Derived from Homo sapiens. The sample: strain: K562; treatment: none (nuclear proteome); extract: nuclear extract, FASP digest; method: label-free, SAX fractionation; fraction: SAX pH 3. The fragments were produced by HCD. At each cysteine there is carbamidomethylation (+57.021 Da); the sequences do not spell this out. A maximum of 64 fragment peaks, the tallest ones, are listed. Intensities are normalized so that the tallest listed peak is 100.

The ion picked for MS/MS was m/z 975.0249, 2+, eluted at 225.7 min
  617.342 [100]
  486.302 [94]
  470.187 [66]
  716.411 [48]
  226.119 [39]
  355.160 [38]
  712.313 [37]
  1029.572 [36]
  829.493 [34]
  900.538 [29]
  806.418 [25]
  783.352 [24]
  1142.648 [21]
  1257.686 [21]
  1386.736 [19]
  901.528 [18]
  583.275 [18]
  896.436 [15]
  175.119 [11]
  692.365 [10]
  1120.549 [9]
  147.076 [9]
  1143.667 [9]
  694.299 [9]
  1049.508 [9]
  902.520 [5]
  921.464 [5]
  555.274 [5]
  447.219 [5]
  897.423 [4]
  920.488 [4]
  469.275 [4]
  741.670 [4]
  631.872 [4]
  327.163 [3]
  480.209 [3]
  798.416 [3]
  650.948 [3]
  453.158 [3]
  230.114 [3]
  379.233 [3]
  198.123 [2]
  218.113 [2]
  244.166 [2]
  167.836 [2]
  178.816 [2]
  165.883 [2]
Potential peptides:
* (pyro)-QLLPQEDLEALVMPTLR (99%)
Chemical formula: C87H145N21O27S | Intensity explained: 82% | Observed mass: 1948.035 Da
Identified fragments: 175.119 -> y1 | 198.123 -> int. PQ-CO | 226.119 -> int. PQ | 355.160 -> int. PQE | 469.275 -> y4-NH3 | 470.187 -> int. PQED | 486.302 -> y4 | 583.275 -> int. PQEDL | 617.342 -> y5 | 692.365 -> b6 | 712.313 -> int. PQEDLE | 716.411 -> y6 | 806.418 -> y14++ | 829.493 -> y7 | 900.538 -> y8 | 1029.572 -> y9 | 1049.508 -> b9 | 1120.549 -> b10 | 1142.648 -> y10 | 1257.686 -> y11 | 1386.736 -> y12